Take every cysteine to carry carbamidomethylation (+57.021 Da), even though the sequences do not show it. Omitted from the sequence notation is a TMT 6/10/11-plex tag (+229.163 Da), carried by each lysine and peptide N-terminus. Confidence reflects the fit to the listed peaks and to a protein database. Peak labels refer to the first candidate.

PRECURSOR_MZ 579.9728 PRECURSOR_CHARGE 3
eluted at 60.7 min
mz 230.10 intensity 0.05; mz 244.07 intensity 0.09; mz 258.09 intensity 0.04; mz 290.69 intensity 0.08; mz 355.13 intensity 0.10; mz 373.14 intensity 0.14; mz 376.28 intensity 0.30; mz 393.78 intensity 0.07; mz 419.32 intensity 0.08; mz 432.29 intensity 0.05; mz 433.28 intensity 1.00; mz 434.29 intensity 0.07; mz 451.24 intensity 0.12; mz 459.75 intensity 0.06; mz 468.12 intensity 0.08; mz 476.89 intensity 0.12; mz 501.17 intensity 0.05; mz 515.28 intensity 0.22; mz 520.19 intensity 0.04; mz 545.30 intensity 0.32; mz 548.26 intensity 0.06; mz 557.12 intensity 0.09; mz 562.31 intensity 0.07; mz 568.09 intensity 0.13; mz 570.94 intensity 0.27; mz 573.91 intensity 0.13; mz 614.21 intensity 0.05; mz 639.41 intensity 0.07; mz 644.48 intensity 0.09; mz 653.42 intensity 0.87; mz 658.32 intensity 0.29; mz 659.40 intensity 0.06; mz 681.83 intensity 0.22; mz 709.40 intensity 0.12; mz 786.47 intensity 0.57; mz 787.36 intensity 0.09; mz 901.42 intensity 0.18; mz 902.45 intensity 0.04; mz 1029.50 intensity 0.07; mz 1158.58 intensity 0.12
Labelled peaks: 376.28 = y1 +K, 433.28 = y2 +G, 290.69 = y3++ +F, 709.40 = y4 +E, 355.13 = y4++, 419.32 = y5++ +Q, 476.89 = y6++ +D, 545.30 = b3 +DAE, 658.32 = b4 +L, 786.47 = b5 +Q, 393.78 = b5++, 901.42 = b6 +D, 451.24 = b6++, 1029.50 = b7 +Q, 515.28 = b7++, 1158.58 = b8 +E, 653.42 = b9++ +F, 681.83 = b10++ +G, 562.31 = y3-H2O, 570.94 = b8-H2O++, 644.48 = b9-H2O++, 573.91 = p-H2O+++, 434.29 = y2 M+1, 659.40 = b4 M+1, 787.36 = b5 M+1, 902.45 = b6 M+1
Peptide call: DAELQDQEFGK - almost certain, 99%
PTMs: only the fixed ones; Molecular formula: C70[13C]8H122N16[15N]2O26; Calculated monoisotopic mass: 1736.8987 Da; Precursor mass error: -1.2 ppm; Intensity explained: 85%; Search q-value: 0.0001; Protein match: 182 kDa tankyrase-1-binding protein (TNKS1BP1, Q9C0C2); Taxon: Homo sapiens; Residues the ladder does not order: D1-E3

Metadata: The material is from Homo sapiens. The sample: fraction: 5. The sample was digested using trypsin. Acquired on Orbitrap Fusion Lumos with CID. MS2 resolution: low (0.5 m/z tolerance).